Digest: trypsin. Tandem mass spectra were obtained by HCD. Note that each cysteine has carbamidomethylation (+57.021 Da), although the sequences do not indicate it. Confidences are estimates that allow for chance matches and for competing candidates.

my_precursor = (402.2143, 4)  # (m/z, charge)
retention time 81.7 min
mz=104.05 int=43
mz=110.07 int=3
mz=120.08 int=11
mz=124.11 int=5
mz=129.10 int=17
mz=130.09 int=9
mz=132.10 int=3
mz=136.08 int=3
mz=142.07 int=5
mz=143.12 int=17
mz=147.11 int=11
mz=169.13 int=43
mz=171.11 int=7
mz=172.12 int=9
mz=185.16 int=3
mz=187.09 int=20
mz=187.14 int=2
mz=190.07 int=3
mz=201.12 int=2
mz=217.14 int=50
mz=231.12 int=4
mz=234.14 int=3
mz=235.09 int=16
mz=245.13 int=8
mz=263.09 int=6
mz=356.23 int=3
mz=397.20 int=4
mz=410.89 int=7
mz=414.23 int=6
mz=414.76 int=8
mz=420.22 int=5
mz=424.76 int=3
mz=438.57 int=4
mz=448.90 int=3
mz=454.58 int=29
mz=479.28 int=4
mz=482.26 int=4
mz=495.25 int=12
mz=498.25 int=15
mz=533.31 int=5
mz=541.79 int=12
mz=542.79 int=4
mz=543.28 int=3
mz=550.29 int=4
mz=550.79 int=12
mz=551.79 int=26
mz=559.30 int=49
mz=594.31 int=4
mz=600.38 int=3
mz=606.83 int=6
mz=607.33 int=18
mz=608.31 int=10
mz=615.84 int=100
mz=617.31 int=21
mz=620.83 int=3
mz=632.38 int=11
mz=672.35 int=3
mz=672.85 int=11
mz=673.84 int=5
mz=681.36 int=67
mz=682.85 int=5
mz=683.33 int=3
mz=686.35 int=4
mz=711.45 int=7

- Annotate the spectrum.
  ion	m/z
y1	147.11
y7 2+	414.76
y8 2+	479.28
y9 2+	559.30
y10 2+	615.84
y10 3+	410.89
y11 2+	681.36
y11 3+	454.58
y12 3+	498.25
b2	245.13
y1-H2O	129.10
y1-NH3	130.09
y3-H2O	356.23
y9-H2O 2+	550.29
y9-NH3 2+	550.79
y10-H2O 2+	606.83
y10-NH3 2+	607.33
y11-H2O 2+	672.35
y11-NH3 2+	672.85
a2	217.14
internal-AV-CO	143.12
internal-AV	171.11
internal-MM-CO	235.09
internal-MM	263.09
Imm-M	104.05

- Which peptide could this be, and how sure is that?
  1. IMMLCEARRAVQK (confidence 99%)

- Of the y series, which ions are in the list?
  y1, y7, y8, y9, y10, y11 and y12.